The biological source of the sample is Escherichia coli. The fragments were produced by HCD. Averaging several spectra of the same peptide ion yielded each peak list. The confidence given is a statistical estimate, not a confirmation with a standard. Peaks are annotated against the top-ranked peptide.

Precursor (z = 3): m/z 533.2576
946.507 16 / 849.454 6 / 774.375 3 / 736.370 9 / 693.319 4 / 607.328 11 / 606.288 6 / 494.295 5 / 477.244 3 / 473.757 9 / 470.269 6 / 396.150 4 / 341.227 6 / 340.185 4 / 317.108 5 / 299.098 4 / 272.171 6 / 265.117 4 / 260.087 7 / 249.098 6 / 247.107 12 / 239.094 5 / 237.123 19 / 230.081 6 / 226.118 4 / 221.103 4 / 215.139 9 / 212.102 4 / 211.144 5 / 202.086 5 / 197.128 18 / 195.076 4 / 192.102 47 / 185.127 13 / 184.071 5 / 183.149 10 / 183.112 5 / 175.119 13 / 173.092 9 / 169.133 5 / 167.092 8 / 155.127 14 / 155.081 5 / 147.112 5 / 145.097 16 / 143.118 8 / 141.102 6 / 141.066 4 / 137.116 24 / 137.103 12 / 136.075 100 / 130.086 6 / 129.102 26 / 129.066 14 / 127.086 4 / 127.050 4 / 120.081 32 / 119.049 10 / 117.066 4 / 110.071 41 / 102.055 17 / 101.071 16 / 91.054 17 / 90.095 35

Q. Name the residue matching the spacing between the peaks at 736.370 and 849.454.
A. The gap comes to 113.084. The residue that fits is leucine or isoleucine (L/I), residue mass 113.084.

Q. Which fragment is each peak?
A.
155.127  y1 +K(+8)
341.227  y3 +SV
470.269  y4 +E
607.328  y5 +H
736.370  y6 +E
849.454  y7 +L
946.507  y8 +P
473.757  y8^2
265.117  b2 +YT
137.116  y1-H2O
247.107  b2-H2O
237.123  a2
184.071  internal-GSG-H2O
202.086  internal-GSG
260.087  internal-SGD
317.108  internal-GSGD
340.185  internal-PLE
396.150  internal-EHE
477.244  internal-PLEH
606.288  internal-PLEHE
693.319  internal-PLEHES
102.055  E immonium
110.071  H immonium
136.075  Y immonium

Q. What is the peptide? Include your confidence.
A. YTAGSGDPLEHESVK(+8)
Match probability: 0.99

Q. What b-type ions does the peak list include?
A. b2.

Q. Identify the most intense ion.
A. m/z 136.075 corresponds to Y immonium, i.e. the immonium ion of tyrosine.

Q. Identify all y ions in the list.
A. y1, y3, y4, y5, y6, y7 and y8.

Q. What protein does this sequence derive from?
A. Phosphoglucosamine mutase (glmM, P31120), residues 378 to 392.